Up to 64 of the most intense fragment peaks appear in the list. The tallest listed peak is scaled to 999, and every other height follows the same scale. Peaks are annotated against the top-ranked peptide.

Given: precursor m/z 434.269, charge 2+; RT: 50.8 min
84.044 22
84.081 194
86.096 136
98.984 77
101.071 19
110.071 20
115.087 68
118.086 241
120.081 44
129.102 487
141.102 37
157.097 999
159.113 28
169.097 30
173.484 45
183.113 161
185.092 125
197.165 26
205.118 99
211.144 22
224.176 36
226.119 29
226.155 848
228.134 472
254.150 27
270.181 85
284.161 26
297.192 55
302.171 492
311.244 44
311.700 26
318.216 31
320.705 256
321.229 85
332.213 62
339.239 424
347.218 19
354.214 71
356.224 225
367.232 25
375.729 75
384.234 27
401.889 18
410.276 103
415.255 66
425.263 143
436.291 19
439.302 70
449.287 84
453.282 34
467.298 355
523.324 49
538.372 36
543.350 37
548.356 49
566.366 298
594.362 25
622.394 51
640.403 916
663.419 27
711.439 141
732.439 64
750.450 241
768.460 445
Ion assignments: imm. K-17 = 84.08; imm. L/I = 86.10; y1 = 118.09; a2 = 129.10; internal AP-28 = 141.10; b2 = 157.10; internal AP = 169.10; internal PS = 185.09; y2 = 205.12; internal IP = 211.14; internal GAP = 226.12; internal PK = 226.16; b3 = 228.13; y3-18 = 284.16; internal APK = 297.19; y3 = 302.17; y6-18^2 = 311.70; y6^2 = 320.71; b7^2 = 332.21; internal PKI = 339.24; y7-18^2 = 347.22; internal GAPK = 354.21; y7^2 = 356.22; b8^2 = 375.73; internal APKI = 410.28; y4 = 415.26; precursor-18^2 = 425.26; internal PKIP = 436.29; b5 = 453.28; internal PKIPS = 523.32; a6 = 538.37; y5 = 543.35; b6-18 = 548.36; b6 = 566.37; y6-18 = 622.39; y6 = 640.40; b7 = 663.42; y7 = 711.44; b8-18 = 732.44; b8 = 750.45; y8 = 768.46
Call: VGAPKIPSV, probability 0.99
Mods: none; Elemental formula: C40H70N10O11; Neutral mass: 866.523 Da; Order not fixed by the main ion series: none

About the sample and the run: Species sampled: Homo sapiens. Recorded for this sample: run type: fraction series; strain: SK-N-MC expressing HLA-A*02:01; material: cells; health: Ewing sarcoma; treatment: interferon gamma; dose: 100 IU/mL; time: 24 h; extract: HLA class I peptides (bb7.2 immunoprecipitation); fraction: 7. Data were acquired on peptides that had not been treated with a protease. Instrument: Orbitrap Fusion; fragmentation: HCD.